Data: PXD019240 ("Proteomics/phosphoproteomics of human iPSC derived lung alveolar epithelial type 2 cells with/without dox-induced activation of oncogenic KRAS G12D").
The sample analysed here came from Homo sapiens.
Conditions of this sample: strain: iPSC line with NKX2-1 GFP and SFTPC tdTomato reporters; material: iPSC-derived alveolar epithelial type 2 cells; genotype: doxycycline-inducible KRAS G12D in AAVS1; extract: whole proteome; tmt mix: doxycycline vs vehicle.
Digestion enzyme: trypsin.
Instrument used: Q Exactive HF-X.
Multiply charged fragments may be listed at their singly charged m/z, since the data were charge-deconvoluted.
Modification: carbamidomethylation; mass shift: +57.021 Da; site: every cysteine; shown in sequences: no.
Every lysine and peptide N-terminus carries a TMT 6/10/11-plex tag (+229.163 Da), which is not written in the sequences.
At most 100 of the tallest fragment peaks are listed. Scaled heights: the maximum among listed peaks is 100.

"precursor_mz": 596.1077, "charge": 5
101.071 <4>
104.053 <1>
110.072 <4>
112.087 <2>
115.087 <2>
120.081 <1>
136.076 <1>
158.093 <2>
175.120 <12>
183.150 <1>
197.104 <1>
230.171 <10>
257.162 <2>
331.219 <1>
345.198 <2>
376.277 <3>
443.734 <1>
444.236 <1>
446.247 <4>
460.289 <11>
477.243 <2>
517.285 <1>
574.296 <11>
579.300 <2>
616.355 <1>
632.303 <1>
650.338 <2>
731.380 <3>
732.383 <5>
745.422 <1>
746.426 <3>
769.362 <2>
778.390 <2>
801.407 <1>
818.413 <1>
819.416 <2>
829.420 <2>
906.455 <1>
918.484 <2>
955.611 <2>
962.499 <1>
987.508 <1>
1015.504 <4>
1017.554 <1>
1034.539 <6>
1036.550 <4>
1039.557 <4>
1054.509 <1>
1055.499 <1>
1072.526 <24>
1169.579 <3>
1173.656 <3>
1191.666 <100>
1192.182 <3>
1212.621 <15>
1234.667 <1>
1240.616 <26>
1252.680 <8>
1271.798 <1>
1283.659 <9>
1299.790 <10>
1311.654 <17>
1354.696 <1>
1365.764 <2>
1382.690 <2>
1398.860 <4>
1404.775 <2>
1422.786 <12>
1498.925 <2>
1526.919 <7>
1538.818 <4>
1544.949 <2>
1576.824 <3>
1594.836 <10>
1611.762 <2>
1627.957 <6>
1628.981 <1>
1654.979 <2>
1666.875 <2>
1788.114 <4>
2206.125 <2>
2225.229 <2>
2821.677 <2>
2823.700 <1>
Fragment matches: 175.120 [y1] | 477.243 [y4] | 574.296 [y5] | 829.420 [y8] | 1039.557 [y10] | 1252.680 [y12] | 1365.764 [y13] | 1422.786 [y14] | 1594.836 [y16] | 345.198 [b1] | 443.734 [b7 2+] | 1015.504 [b8] | 1072.526 [b9] | 1169.579 [b10] | 1240.616 [b11] | 1311.654 [b12] | 1382.690 [b13] | 1611.762 [b16] | 158.093 [y1-NH3] | 1234.667 [y12-H2O] | 1404.775 [y14-H2O] | 1576.824 [y16-H2O] | 1054.509 [b9-H2O] | 1055.499 [b9-NH3] | 769.362 [b15-NH3 2+] | 987.508 [a8] | 1212.621 [a11] | 1283.659 [a12] | 1354.696 [a13] | 101.071 [Imm-Q] | 112.087 [Imm-R-NH3] | 230.171 [whole tag] | 444.236 [b7 2+ isotope]
Putative peptide: DGGGVRDEGPAAAGDGLGRPLGPTPSQSR
Confidence: very strong
Lower-ranked matches: none close
Modified residues: only the fixed ones | Molecular formula: C120[13C]4H203N40[15N]O44 | Calculated monoisotopic mass: 2975.5012 Da | Precursor error: +0.3 ppm | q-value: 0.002 | Source protein: Solute carrier family 12 member 2 (SLC12A2, P55011) | Position in protein: 52-80 | Observed mass: 2975.502 Da | Residues whose order the peaks leave open: G2-D7, G14-D15, G18-R19, P20-L21, G22-T24, S26-S28